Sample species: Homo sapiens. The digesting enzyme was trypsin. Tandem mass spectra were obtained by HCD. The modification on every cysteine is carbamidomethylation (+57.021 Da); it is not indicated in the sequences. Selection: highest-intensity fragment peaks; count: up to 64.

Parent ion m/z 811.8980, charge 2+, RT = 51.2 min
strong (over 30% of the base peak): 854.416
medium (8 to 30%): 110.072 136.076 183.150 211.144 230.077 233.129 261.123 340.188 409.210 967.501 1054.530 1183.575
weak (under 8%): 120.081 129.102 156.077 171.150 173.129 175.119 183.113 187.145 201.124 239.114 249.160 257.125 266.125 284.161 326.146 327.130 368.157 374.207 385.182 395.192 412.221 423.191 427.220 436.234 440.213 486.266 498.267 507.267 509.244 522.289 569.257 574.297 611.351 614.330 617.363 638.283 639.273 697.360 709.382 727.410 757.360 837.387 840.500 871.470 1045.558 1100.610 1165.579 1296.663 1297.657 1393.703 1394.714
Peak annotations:
m/z 854.416: y7
m/z 1183.575: y10
m/z 1054.530: y9
m/z 340.188: int PIE
m/z 183.150: int PI-CO
m/z 967.501: y8
m/z 230.077: b2
m/z 136.076: Y immonium
m/z 211.144: int PI
m/z 327.130: b3
m/z 440.213: b4
m/z 412.221: a4
m/z 638.283: b6-H2O
m/z 427.220: int PIES
m/z 436.234: y3
m/z 837.387: y7-NH3
m/z 173.129: int SI-CO
m/z 175.119: y1
m/z 201.124: int SI
m/z 507.267: y4
m/z 1394.714: y12 13C
m/z 697.360: y12++
m/z 1393.703: y12
m/z 757.360: y6
m/z 1297.657: y11 13C
m/z 569.257: b5
m/z 1296.663: y11
m/z 183.113: int SI-H2O
m/z 423.191: b4-NH3
m/z 120.081: F immonium
Best candidate: NN(deam)PIESIPSYAFNR
Probability: 75%
Close rivals: N(deam)NPIESIPSYAFNR 25%
Positional isomers that this scan does not fully resolve.
Measured neutral mass: 1621.781 Da